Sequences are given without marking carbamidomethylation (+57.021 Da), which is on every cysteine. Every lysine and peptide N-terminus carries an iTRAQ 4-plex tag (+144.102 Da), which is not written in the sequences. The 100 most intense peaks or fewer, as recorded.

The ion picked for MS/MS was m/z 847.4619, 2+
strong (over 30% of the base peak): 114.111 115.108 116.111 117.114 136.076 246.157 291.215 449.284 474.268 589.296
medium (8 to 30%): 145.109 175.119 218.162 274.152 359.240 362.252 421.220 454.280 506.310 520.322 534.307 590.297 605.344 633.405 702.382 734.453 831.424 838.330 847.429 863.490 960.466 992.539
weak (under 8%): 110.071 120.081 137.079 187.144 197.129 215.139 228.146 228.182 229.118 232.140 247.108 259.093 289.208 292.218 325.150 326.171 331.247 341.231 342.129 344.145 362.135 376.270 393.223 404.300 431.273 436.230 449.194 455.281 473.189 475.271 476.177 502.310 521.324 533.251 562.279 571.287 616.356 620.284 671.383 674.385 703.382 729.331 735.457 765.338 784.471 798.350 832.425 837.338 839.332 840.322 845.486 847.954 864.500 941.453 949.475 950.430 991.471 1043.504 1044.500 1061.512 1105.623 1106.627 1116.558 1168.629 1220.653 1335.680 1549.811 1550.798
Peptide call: TIDDLEETLASAK
Reliability: almost certain, 99%
Precursor error: +4.0 ppm
Cleavages seen: 12 of 12
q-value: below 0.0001
Protein: Isoform 2 of Tropomyosin beta chain (Tpm2, P58774-2)
Position in protein: 252-264
Peak assignments:
reporter ion 117.114
b4 589.296
reporter ion 116.111
reporter ion 115.108
y1 291.215
reporter ion 114.111
y3 449.284
b1 246.157
b3 474.268
y4 520.322
y2 362.252
cleaved tag 145.109
a1 218.162
y6 734.453
b6 831.424
b5 702.382
b7 960.466
b4 iso1 590.297
y5 633.405
y7 863.490
y8 992.539
b2 359.240
y9 1105.623
b8-H2O 1043.504
internal-TL 215.139
y10 1220.653
internal-IDD 344.145
b6 iso1 832.425
internal-ID 229.118
y4-H2O 502.310
a2 331.247
b4-H2O 571.287
y11 1335.680
y4 iso1 521.324
y3-H2O 431.273
a5 674.385
internal-DDLE 473.189
b5 iso1 703.382
y7-H2O 845.486
internal-TL-CO 187.144
y6 iso1 735.457
b2-H2O 341.231
b8-H2O iso1 1044.500
b8 1061.512
b3 iso1 475.271
internal-EE 259.093
y7 iso1 864.500
y9 iso1 1106.627
internal-TL-H2O 197.129
y1 iso1 292.218

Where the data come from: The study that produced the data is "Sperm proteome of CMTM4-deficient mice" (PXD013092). The sample was taken from Mus musculus. Experimental condition: material: sperm; itraq mix: Cmtm4 knockout and wild type. Protease: trypsin. Instrument used: Q Exactive.